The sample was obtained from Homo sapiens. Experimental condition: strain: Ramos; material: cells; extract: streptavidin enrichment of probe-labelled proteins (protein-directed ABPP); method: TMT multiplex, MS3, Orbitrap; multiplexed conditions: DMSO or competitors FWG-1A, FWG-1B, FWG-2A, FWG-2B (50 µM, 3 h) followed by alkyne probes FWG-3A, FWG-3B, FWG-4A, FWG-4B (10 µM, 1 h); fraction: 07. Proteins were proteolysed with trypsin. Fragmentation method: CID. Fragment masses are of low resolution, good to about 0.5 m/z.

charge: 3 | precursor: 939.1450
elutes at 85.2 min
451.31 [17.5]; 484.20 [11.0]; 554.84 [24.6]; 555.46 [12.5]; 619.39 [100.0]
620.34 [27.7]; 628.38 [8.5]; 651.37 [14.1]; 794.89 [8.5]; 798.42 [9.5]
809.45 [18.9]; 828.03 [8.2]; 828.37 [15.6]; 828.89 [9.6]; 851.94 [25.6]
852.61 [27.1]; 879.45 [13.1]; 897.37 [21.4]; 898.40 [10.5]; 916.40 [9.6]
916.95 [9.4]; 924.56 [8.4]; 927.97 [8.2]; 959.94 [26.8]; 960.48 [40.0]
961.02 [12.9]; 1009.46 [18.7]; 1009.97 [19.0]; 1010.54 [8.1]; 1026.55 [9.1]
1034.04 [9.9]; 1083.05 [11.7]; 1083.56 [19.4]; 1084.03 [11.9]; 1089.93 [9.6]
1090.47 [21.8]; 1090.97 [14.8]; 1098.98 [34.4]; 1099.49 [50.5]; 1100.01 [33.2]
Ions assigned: [(619.39, "y3"), (1099.49, "b17++"), (960.48, "y12++"), (620.34, "y3 13C"), (851.94, "y10++ or y18+++"), (554.84, "y5++"), (897.37, "b8"), (1083.56, "y14++"), (1009.97, "y13++"), (451.31, "y1"), (828.37, "y17+++"), (651.37, "b6"), (879.45, "b8-H2O"), (898.40, "b8 13C"), (916.40, "y11++"), (798.42, "b7"), (628.38, "y6++")]
Candidate: DFAGPYFVSEDNM(ox)AFGK(tmtpro)PAK(tmtpro)
Chance of being right: 99%
Modifications: oxidation on M13, a TMTpro tag on K17 and a TMTpro tag on K20; Chemical formula: C117[13C]14H193N25[15N]4O37S; Calculated monoisotopic mass: 2814.4184 Da; Error: -1.9 ppm; Share of listed intensity explained: 55%; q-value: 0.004; Residues whose order the peaks leave open: D1-A3, G4-Y6, E10-A14, G16-K17, P18-A19